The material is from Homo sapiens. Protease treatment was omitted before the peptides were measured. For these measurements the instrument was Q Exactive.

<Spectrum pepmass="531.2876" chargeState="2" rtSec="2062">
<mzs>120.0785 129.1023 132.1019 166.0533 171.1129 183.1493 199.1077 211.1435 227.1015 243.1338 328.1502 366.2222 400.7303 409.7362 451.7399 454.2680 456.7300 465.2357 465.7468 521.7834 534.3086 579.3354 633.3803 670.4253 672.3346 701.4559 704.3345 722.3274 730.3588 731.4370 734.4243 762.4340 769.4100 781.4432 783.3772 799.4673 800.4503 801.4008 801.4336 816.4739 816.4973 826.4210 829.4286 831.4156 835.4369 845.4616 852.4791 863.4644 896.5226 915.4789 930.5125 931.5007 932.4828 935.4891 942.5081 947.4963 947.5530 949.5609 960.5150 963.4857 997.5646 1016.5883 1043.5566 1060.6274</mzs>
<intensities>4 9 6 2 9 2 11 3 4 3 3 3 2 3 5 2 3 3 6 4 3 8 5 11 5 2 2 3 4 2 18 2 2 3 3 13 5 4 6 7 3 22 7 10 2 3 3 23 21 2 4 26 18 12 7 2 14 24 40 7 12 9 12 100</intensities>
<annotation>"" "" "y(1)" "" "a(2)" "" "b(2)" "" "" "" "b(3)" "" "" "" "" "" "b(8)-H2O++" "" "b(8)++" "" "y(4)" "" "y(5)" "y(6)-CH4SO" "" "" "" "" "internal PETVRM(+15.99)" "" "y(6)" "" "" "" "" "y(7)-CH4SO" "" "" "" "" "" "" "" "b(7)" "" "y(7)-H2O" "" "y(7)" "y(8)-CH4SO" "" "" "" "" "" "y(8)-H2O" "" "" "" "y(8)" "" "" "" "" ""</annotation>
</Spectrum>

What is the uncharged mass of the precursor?
The calculation (m/z − 1.00728) × 2 returns 1060.561 Da.

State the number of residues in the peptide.
It contains 9 residues.

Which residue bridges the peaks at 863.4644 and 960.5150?
The gap is 97.0506, which matches proline (P), residue mass 97.0528.

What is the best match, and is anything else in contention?
  TPETVRM(+15.99)VL (99%)

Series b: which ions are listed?
b2, b3, b7 and b8.

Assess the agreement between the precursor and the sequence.
Theoretical m/z = 531.2866, thus error = +1.9 ppm.

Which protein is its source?
Inositol monophosphatase 1 (IMPA1, P29218), residues 168 to 176.

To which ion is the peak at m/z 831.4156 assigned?
At m/z 831.4156 the ion is b(7), which denotes the first 7 residues (TPETVRM), charge 1+.